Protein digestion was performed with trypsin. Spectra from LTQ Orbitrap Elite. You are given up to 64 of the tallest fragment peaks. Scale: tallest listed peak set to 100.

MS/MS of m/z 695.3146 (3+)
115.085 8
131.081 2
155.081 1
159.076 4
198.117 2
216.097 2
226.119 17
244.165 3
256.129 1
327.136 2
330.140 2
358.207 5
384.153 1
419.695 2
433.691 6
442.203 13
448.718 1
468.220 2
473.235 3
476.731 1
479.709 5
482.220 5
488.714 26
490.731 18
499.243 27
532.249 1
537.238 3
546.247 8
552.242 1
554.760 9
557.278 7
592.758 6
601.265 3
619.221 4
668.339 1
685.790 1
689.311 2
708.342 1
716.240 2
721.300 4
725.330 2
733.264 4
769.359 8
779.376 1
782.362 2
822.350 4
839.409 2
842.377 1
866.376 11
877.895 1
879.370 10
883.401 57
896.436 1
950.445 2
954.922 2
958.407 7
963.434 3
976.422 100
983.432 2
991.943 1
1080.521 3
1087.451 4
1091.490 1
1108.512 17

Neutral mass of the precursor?
First m/z − 1.00728, then × 3: 2082.922 Da.

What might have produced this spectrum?
TGGNARPDNPQPGTC(+45.99)VDNPK (confidence 99%)

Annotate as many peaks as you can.
976.42 y9; 883.40 b9; 488.71 y9^2; 490.73 b10^2; 1108.51 b11; 226.12 internal-PQ; 442.20 b9^2; 866.38 b9-NH3; 879.37 y8; 554.76 b11^2; 546.25 b11-NH3^2; 769.36 b8; 557.28 b6; 958.41 y9-H2O; 433.69 b9-NH3^2; 592.76 y11-NH3^2; 479.71 y9-H2O^2; 482.22 b10-NH3^2; 358.21 y3; 822.35 y7; 159.08 b2; 721.30 y6; 619.22 internal-PGTC(+45.99)VD; 1087.45 y10-NH3; 1080.52 a11; 601.27 y11^2; 244.17 y2; 473.24 y4; 963.43 y18^2; 954.92 y18-NH3^2; 983.43 y19-NH3^2; 330.14 b4; 689.31 precursor-H2O^3; 216.10 b3; 131.08 a2; 991.94 y19^2; 552.24 internal-PDNPQ; 1091.49 b11-NH3; 256.13 internal-PGT; 155.08 internal-PG; 842.38 y15^2; 384.15 b5-NH3; 877.90 y16^2

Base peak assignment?
m/z 976.422 = y9; the last 9 residues (PGTCVDNPK), charge 1+.

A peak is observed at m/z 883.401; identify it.
The signal at m/z 883.401 is annotated b9: the first 9 residues (TGGNARPDN), charge 1+.

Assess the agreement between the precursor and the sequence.
The calculated value is m/z 695.3143, and the resulting error is +0.4 ppm.

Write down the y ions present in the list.
y2, y3, y4, y6, y7, y8, y9, y11, y15, y16, y18 and y19.